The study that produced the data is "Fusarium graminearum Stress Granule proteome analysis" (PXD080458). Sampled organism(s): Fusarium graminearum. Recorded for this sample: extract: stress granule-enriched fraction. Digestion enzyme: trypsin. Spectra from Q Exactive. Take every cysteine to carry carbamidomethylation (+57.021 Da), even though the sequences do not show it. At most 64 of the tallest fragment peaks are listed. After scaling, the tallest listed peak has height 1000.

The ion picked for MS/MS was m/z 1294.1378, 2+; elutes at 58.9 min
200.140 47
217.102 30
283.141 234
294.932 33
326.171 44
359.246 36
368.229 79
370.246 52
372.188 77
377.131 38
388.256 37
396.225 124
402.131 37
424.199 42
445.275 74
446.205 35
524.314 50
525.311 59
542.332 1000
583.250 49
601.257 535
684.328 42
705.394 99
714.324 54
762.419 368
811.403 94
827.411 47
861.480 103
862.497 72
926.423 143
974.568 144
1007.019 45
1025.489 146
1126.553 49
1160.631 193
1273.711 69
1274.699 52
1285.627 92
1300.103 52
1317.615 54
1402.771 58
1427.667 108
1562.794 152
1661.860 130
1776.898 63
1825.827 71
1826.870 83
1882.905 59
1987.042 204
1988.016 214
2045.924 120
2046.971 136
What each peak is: y3 at 388.256, y4 at 445.275, y5 at 542.332, y6 at 705.394, y7 at 762.419, y8 at 861.480, y9 at 974.568, y11 at 1160.631, y12 at 1273.711, y13 at 1402.771, y14 at 1562.794, y15 at 1661.860, y16 at 1776.898, y18 at 1987.042, b2 at 200.140, b4 at 372.188, b6 at 601.257, b8 at 811.403, b9 at 926.423, b10 at 1025.489, b13 at 1427.667, b13²⁺ at 714.324, b18 at 1882.905, b19 at 2045.924, y3-H2O at 370.246, y5-NH3 at 525.311, b6-H2O at 583.250, prec-NH3²⁺ at 1285.627, internal-PGQ at 283.141, internal-DPL at 326.171, internal-PGQI at 396.225, internal-YPGQ at 446.205
Ranked matches:
  AKGDNDPLDVCEIGELVGYPGQIK | 0.99
Mods: only the fixed ones
Elemental formula: C112H179N29O39S
Calculated mass: 2586.2636 Da
Precursor mass error: -1.0 ppm
Matched intensity: 79%
Bond coverage: 16 of 23
Observed mass: 2586.261 Da
Residues whose order the peaks leave open: A1-K2, G3-D4, N5-D6, P7-L8, G14-E15, Q22-K24